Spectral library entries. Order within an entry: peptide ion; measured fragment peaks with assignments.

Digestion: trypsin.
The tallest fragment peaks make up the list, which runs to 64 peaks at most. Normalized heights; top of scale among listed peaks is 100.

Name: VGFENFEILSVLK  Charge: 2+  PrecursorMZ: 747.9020
120.073 100
129.095 12
147.104 15
177.091 31
205.086 12
215.129 10
234.111 12
249.114 32
259.133 11
260.178 19
260.190 35
262.102 18
277.105 46
282.168 16
300.181 12
304.155 21
334.129 19
356.110 11
359.249 14
370.155 12
391.141 28
391.159 26 int FEN
395.250 14
407.224 15
433.188 16
433.209 15 b4
446.195 11
446.287 84
502.229 18
504.236 23
520.216 14
524.303 16
530.222 20 b5-NH3
547.242 21 b5
558.302 16
559.244 14
559.365 57
595.245 13
615.278 15
649.305 15
672.450 35
672.479 29
677.295 14 b6-NH3
707.249 12
801.477 45
801.508 74 y7
802.501 18
802.523 18
919.415 14 b8-NH3
936.443 11 b8
948.551 35
948.583 65 y8
1062.607 65 y9
1062.645 43
1063.626 28
1173.656 30 y10-H2O
1175.631 11
1191.641 37
1191.670 35 y10
1191.702 19
1338.727 14 y11
1395.715 21
1396.759 11
1495.801 19
Confidence: high